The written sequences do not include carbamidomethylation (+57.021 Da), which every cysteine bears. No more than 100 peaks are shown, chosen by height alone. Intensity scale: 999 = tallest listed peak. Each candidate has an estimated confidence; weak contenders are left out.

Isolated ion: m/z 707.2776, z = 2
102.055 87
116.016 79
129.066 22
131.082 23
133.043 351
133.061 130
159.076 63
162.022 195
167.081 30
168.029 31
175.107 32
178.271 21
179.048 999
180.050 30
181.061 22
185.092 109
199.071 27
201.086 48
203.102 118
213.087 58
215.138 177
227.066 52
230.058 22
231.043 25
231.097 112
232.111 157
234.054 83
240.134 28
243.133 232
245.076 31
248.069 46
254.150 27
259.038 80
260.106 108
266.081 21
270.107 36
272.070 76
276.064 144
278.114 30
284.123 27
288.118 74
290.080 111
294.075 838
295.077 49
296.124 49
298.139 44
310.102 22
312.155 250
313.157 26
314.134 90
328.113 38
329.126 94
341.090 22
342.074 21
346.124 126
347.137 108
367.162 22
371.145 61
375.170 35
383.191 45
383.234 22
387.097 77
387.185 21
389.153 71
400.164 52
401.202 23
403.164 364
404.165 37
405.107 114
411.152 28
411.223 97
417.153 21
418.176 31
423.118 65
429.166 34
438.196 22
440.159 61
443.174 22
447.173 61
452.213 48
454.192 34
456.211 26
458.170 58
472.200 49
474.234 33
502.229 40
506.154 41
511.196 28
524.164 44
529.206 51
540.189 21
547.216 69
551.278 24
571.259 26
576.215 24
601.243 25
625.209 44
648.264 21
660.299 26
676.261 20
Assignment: IECVSAETTEDC 0.99
Modified residues: only the fixed ones | Molecular formula: C54H88N14O26S2 | Precursor mass error: -2.1 ppm | Matched intensity: 54% | Bond coverage: 9 of 11 | Precursor neutral mass: 1412.541 Da | Residues the ladder does not order: I1-E2, S5-A6
Explained peaks:
immonium E 102.055
immonium C(cam) 133.043
y1 179.048
y1 13C 180.050
a2 215.138
b2 243.133
int(SAE-H2O) 270.107
y2-H2O 276.064
int(SAE) 288.118
y2 294.075
y2 13C 295.077
int(TED-H2O) 328.113
int(CVS-H2O) 329.126
int(TED) 346.124
int(CVS) 347.137
a3 375.170
int(VSAE) 387.185
b3 403.164
b3 13C 404.165
y3-H2O 405.107
int(CVSA) 418.176
y3 423.118
int(TTED) 447.173
a4 474.234
b4 502.229
y4-H2O 506.154
y4 524.164
y5 625.209
b6 660.299

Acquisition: Source species: Homo sapiens. Recorded for this sample: material: conditioned medium; strain: follower subpopulation. Digest: trypsin. Instrument: Thermo Orbitrap Fusion Lumos Tribrid, HCD.